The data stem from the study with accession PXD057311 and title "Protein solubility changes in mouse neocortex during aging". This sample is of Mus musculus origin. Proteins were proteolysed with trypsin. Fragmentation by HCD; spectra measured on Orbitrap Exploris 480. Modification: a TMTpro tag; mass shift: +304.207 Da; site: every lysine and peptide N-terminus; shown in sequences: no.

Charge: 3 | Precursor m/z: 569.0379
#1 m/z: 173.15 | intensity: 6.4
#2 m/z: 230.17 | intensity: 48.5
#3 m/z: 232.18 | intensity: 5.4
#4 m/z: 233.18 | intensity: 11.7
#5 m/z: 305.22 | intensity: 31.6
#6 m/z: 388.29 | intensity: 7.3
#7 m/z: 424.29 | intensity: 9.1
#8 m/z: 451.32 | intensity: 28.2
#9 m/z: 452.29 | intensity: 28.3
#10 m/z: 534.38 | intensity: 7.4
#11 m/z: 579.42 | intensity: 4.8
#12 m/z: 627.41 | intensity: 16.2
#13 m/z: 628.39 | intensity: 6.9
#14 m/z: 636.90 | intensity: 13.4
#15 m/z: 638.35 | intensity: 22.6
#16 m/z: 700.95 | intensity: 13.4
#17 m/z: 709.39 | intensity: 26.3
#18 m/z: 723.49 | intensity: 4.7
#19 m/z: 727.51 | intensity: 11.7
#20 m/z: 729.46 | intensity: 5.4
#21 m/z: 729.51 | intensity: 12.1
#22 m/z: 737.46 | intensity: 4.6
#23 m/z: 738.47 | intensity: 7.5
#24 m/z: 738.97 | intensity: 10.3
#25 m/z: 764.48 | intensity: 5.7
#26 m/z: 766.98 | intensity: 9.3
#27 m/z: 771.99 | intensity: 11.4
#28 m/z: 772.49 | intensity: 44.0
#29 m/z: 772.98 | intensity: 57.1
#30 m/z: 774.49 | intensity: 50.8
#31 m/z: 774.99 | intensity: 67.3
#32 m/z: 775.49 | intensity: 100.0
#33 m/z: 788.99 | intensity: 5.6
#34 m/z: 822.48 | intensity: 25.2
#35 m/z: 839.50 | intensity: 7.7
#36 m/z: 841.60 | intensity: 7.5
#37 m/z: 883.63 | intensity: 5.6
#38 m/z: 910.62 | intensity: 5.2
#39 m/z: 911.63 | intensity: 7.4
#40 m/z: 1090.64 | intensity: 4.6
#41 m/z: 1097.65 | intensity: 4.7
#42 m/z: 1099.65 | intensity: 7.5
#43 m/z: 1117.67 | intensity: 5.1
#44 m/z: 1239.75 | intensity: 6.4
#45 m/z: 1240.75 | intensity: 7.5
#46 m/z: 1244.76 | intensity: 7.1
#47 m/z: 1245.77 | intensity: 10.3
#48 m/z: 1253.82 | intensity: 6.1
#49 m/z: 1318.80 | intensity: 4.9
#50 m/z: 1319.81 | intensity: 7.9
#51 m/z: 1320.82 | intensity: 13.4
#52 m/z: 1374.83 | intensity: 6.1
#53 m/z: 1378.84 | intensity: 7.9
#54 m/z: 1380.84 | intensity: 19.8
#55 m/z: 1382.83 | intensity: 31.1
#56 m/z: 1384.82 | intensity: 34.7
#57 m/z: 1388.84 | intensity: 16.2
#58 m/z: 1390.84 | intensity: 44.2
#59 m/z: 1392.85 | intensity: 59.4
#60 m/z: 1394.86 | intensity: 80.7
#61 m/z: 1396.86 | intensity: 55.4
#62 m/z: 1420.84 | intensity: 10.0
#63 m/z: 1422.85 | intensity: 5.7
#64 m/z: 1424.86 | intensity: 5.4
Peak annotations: 305.22 -> tag ion | 424.29 -> a_1 | 451.32 -> y_1 | 452.29 -> b_1 | 534.38 -> y_4(2+) | 627.41 -> y_6(2+) | 638.35 -> b_3 | 709.39 -> b_4 | 822.48 -> b_5 | 883.63 -> y_2 | 1253.82 -> y_6
Best hit: FGEALKK
Reliability: good
Alternatives: none in contention
Modifications: only the fixed ones
Formula: C61[13C]21H136N12[15N]6O19
Monoisotopic mass: 1704.0756 Da
Error: +9.5 ppm
Source protein: N-alpha-acetyltransferase 15, NatA auxiliary subunit (Naa15, Q80UM3)
Protein positions: 501-507
Species: Mus musculus